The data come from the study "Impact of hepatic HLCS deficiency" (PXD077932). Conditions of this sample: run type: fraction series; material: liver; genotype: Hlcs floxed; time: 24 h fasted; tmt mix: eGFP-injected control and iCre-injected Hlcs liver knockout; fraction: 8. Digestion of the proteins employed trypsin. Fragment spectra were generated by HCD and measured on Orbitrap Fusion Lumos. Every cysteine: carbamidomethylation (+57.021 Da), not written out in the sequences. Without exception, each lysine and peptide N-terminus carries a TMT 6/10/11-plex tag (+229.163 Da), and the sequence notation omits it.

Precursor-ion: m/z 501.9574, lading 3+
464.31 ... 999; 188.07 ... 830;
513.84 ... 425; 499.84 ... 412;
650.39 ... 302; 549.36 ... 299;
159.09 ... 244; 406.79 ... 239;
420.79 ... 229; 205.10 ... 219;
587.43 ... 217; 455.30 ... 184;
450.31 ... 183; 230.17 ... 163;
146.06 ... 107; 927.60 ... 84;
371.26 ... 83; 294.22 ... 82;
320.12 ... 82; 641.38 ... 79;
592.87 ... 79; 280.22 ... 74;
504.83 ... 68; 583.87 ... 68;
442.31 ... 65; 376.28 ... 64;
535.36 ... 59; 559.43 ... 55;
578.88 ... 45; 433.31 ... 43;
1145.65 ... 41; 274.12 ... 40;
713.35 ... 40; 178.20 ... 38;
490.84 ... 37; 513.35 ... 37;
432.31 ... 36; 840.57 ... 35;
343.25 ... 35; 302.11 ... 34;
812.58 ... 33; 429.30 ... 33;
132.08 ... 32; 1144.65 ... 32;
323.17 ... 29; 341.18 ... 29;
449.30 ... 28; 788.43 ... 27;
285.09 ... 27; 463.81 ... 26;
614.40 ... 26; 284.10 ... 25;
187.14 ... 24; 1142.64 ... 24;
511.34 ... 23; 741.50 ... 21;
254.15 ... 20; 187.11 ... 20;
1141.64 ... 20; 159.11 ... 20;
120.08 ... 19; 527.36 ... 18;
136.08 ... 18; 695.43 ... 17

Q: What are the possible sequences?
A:
* KPGVSVASDW	high, 99%

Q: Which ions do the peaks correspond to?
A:
y1+ 205.10
y2+ 320.12
b1+ 587.43
b1++ 294.22
b3+ 741.50
b3++ 371.26
b4+ 840.57
b4++ 420.79
b5+ 927.60
b5++ 464.31
b6++ 513.84
b7++ 549.36
b8++ 592.87
b9++ 650.39
y2-H2O+ 302.11
b5-H2O++ 455.30
b6-H2O++ 504.83
b8-H2O++ 583.87
b9-H2O++ 641.38
a1+ 559.43
a4+ 812.58
int(VS-CO) 159.11
int(VS) 187.11
int(PGV) 254.15
int(PGVS) 341.18
immonium W 159.09
intact tag 230.17